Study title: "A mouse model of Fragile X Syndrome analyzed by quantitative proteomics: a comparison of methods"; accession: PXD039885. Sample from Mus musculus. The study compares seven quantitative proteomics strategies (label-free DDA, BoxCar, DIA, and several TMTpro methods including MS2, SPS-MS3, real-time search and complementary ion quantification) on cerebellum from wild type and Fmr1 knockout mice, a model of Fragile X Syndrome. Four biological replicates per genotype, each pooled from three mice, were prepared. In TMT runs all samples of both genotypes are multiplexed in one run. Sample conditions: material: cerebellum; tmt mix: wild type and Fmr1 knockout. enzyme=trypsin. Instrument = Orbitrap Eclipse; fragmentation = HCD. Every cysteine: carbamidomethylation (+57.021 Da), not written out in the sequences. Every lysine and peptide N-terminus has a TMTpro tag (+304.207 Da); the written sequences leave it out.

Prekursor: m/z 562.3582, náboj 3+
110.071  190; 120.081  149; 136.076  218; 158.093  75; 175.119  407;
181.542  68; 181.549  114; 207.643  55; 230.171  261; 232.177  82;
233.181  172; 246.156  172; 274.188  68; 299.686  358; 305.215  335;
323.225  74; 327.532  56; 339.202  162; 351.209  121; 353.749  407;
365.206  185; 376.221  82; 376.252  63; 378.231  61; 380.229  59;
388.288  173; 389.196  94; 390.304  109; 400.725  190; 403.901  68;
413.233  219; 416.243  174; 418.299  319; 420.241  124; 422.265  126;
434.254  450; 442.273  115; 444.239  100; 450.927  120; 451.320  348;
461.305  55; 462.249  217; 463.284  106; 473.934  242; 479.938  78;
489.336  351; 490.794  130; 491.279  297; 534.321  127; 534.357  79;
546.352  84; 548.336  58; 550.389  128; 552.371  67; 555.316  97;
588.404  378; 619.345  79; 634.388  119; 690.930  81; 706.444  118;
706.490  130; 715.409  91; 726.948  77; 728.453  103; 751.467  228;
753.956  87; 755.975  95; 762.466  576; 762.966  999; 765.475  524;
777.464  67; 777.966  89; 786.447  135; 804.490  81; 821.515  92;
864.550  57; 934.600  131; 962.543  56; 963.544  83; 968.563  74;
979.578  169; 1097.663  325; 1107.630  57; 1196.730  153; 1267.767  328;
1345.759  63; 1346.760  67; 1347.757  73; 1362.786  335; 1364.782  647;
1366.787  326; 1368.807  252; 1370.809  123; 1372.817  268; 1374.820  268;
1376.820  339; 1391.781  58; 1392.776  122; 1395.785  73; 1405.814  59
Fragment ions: 175.119: y1 +R, 274.188: y2 +V, 706.490: y3 +K, 353.749: y3^2, 821.515: y4 +D, 934.600: y5 +I, 1097.663: y6 +Y, 1196.730: y7 +V, 1267.767: y8 +A, 634.388: y8^2, 418.299: b1 +L, 489.336: b2 +A, 588.404: b3 +V, 751.467: b4 +Y, 864.550: b5 +I, 979.578: b6 +D, 706.444: b7^2 +K, 755.975: b8^2 +V, 158.093: y1-NH3, 804.490: y4-NH3, 390.304: a1, 376.221: int VYI, 136.076: imm Y, 305.215: whole tag
Likeliest peptide: LAVYIDKVR, probability 99%
PTMs: only the fixed ones
Molecular formula: C66[13C]14H135N15[15N]4O19
Theoretical neutral mass: 1684.0533 Da
Share of listed intensity explained: 27%
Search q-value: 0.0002
Source protein: Lamin-B1 (Lmnb1, P14733)
Species: Mus musculus
Precursor neutral mass: 1684.053 Da
Order taken from the database: none